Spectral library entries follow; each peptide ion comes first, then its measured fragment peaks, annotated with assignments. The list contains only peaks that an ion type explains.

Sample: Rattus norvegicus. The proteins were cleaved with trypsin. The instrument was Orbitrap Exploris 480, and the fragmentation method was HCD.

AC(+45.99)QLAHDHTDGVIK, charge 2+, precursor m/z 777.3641
moz=110.0712 | abundance=24 | id=Imm-H
moz=129.1022 | abundance=41 | id=y(1)-H2O
moz=130.0860 | abundance=24 | id=y(1)-NH3
moz=147.1126 | abundance=60 | id=y(1)
moz=209.1035 | abundance=22 | id=internal AH
moz=253.0932 | abundance=23 | id=internal HD
moz=260.1968 | abundance=75 | id=y(2)
moz=349.0996 | abundance=87 | id=b(3)
moz=416.2867 | abundance=53 | id=y(4)
moz=462.1823 | abundance=33 | id=b(4)
moz=511.2560 | abundance=18 | id=y(9)(2+)
moz=546.7760 | abundance=30 | id=y(10)(2+)
moz=598.2336 | abundance=100 | id=b(11)(2+)
moz=603.3159 | abundance=24 | id=y(11)(2+)
moz=632.3649 | abundance=16 | id=y(6)
moz=647.7679 | abundance=85 | id=b(12)(2+)
moz=658.8322 | abundance=22 | id=y(12)-NH3(2+)
moz=670.2762 | abundance=20 | id=b(6)
moz=704.3098 | abundance=21 | id=b(13)(2+)
moz=741.8490 | abundance=17 | id=y(13)(2+)
moz=768.3588 | abundance=59 | id=prec-H2O(2+)
moz=769.4208 | abundance=41 | id=y(7)
moz=785.3071 | abundance=29 | id=b(7)
moz=884.4433 | abundance=51 | id=y(8)
moz=1021.5045 | abundance=85 | id=y(9)
moz=1092.5432 | abundance=73 | id=y(10)
moz=1138.4380 | abundance=40 | id=b(10)
moz=1195.4521 | abundance=20 | id=b(11)
moz=1205.6309 | abundance=28 | id=y(11)
moz=1266.5353 | abundance=20 | id=a(12)
moz=1294.5289 | abundance=70 | id=b(12)
moz=1407.6132 | abundance=24 | id=b(13)
Certainty: 99%

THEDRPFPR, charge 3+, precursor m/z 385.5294
moz=110.0713 | abundance=41 | id=Imm-H
moz=120.0806 | abundance=22 | id=Imm-F
moz=175.1190 | abundance=16 | id=y(1)
moz=239.1133 | abundance=17 | id=b(2)
moz=255.1450 | abundance=5 | id=y(2)-NH3
moz=272.1722 | abundance=8 | id=y(2)
moz=320.1445 | abundance=7 | id=b(5)(2+)
moz=336.6997 | abundance=16 | id=y(5)(2+)
moz=351.8453 | abundance=100 | id=y(8)(3+)
moz=379.5234 | abundance=7 | id=prec-H2O(3+)
moz=394.2135 | abundance=18 | id=y(6)(2+)
moz=449.7320 | abundance=9 | id=y(7)-H2O(2+)
moz=458.7350 | abundance=82 | id=y(7)(2+)
moz=516.2925 | abundance=19 | id=y(4)
moz=527.2642 | abundance=26 | id=y(8)(2+)
Certainty: 99%

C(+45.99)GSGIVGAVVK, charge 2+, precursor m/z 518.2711
moz=122.0093 | abundance=33 | id=a(1)
moz=129.1022 | abundance=27 | id=y(1)-H2O
moz=130.0861 | abundance=14 | id=y(1)-NH3
moz=147.1128 | abundance=35 | id=y(1)
moz=179.0305 | abundance=11 | id=a(2)
moz=207.0256 | abundance=33 | id=b(2)
moz=228.1345 | abundance=15 | id=internal VGA
moz=246.1812 | abundance=19 | id=y(2)
moz=294.0580 | abundance=9 | id=b(3)
moz=327.2033 | abundance=17 | id=internal GIVG
moz=333.0684 | abundance=17 | id=b(4)-H2O
moz=351.0785 | abundance=12 | id=b(4)
moz=473.3082 | abundance=45 | id=y(5)
moz=572.3763 | abundance=100 | id=y(6)
moz=685.4647 | abundance=16 | id=y(7)
moz=742.4818 | abundance=36 | id=y(8)
moz=829.5142 | abundance=23 | id=y(9)
moz=886.5375 | abundance=14 | id=y(10)
Certainty: 99%

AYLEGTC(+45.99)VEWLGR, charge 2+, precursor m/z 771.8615
moz=136.0756 | abundance=28 | id=Imm-Y
moz=175.1187 | abundance=10 | id=y(1)
moz=207.1127 | abundance=66 | id=a(2)
moz=215.1388 | abundance=15 | id=internal LE-CO
moz=232.1404 | abundance=15 | id=y(2)
moz=235.1077 | abundance=79 | id=b(2)
moz=243.1332 | abundance=19 | id=internal LE
moz=249.1590 | abundance=5 | id=internal YL-CO
moz=277.1563 | abundance=5 | id=internal YL
moz=300.1537 | abundance=7 | id=internal LEG
moz=345.2230 | abundance=9 | id=y(3)
moz=348.1920 | abundance=22 | id=b(3)
moz=531.3034 | abundance=18 | id=y(4)
moz=645.8060 | abundance=5 | id=y(11)-H2O(2+)
moz=660.3464 | abundance=21 | id=y(5)
moz=759.4127 | abundance=17 | id=y(6)
moz=908.4144 | abundance=34 | id=y(7)
moz=1009.4594 | abundance=23 | id=y(8)
moz=1048.4686 | abundance=9 | id=y(9)-H2O
moz=1066.4811 | abundance=100 | id=y(9)
moz=1177.5131 | abundance=14 | id=y(10)-H2O
moz=1195.5243 | abundance=75 | id=y(10)
moz=1308.6067 | abundance=34 | id=y(11)
Certainty: 99%